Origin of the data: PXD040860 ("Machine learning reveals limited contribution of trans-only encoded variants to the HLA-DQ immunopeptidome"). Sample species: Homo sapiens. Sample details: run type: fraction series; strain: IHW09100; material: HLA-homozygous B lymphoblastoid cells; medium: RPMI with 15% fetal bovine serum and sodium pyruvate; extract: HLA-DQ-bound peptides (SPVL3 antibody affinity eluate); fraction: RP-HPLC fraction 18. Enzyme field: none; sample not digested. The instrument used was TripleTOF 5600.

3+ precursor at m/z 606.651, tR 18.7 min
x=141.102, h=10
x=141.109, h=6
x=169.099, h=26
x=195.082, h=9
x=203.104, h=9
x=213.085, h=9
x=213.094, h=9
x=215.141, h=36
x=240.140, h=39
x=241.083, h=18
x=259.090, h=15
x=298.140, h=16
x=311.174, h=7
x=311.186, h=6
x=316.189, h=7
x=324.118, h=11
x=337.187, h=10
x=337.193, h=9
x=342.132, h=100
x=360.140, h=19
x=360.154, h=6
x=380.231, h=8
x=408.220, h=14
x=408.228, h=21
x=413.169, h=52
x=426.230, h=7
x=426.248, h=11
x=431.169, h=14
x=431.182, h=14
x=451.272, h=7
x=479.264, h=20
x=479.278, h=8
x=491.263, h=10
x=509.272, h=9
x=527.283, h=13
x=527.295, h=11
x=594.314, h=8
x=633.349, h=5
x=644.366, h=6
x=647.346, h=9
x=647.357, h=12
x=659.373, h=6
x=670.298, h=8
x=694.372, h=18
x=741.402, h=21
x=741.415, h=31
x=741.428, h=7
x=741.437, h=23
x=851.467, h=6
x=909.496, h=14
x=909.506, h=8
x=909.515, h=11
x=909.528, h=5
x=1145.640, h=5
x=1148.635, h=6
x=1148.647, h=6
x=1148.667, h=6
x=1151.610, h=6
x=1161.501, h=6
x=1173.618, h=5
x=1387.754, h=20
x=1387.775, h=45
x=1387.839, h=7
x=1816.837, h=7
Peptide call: (+42.01)-SETAPAAPAAPAPAEKTPV
How sure: 99%
PTMs: acetylation on the N-terminus; Molecular formula: C80H128N20O28; Monoisotopic mass: 1816.9207 Da; Intensity explained: 49%; Bond coverage: 9 of 18; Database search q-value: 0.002; Protein: Histone H1.4 (H1-4, P10412); Residues: 2-20; Measured neutral mass: 1816.931 Da; Residues the ladder does not order: S1-E2, P5-A7, P8-A10, P11-A12, A14-K16, P18-V19
Peak annotations:
x=141.102, h=10, ann=unassigned
x=141.109, h=6, ann=unassigned
x=169.099, h=26, ann=unassigned
x=195.082, h=9, ann=unassigned
x=203.104, h=9, ann=unassigned
x=213.085, h=9, ann=unassigned
x=213.094, h=9, ann=unassigned
x=215.141, h=36, ann=y2
x=240.140, h=39, ann=unassigned
x=241.083, h=18, ann=b2-H2O
x=259.090, h=15, ann=b2
x=298.140, h=16, ann=int(PAE)
x=311.174, h=7, ann=int(APAA)
x=311.186, h=6, ann=unassigned
x=316.189, h=7, ann=y3
x=324.118, h=11, ann=unassigned
x=337.187, h=10, ann=int(PAAP)
x=337.193, h=9, ann=unassigned
x=342.132, h=100, ann=b3-H2O
x=360.140, h=19, ann=b3
x=360.154, h=6, ann=unassigned
x=380.231, h=8, ann=unassigned
x=408.220, h=14, ann=unassigned
x=408.228, h=21, ann=int(PAAPA)
x=413.169, h=52, ann=b4-H2O
x=426.230, h=7, ann=unassigned
x=426.248, h=11, ann=unassigned
x=431.169, h=14, ann=unassigned
x=431.182, h=14, ann=b4
x=451.272, h=7, ann=unassigned
x=479.264, h=20, ann=int(PAAPAA)
x=479.278, h=8, ann=unassigned
x=491.263, h=10, ann=unassigned
x=509.272, h=9, ann=unassigned
x=527.283, h=13, ann=int(PAEKT)
x=527.295, h=11, ann=unassigned
x=594.314, h=8, ann=unassigned
x=633.349, h=5, ann=unassigned
x=644.366, h=6, ann=y6
x=647.346, h=9, ann=unassigned
x=647.357, h=12, ann=unassigned
x=659.373, h=6, ann=unassigned
x=670.298, h=8, ann=b7
x=694.372, h=18, ann=y15++
x=741.402, h=21, ann=unassigned
x=741.415, h=31, ann=y7
x=741.428, h=7, ann=unassigned
x=741.437, h=23, ann=unassigned
x=851.467, h=6, ann=unassigned
x=909.496, h=14, ann=unassigned
x=909.506, h=8, ann=y9
x=909.515, h=11, ann=unassigned
x=909.528, h=5, ann=unassigned
x=1145.640, h=5, ann=unassigned
x=1148.635, h=6, ann=y12
x=1148.647, h=6, ann=unassigned
x=1148.667, h=6, ann=unassigned
x=1151.610, h=6, ann=unassigned
x=1161.501, h=6, ann=unassigned
x=1173.618, h=5, ann=unassigned
x=1387.754, h=20, ann=y15
x=1387.775, h=45, ann=unassigned
x=1387.839, h=7, ann=unassigned
x=1816.837, h=7, ann=unassigned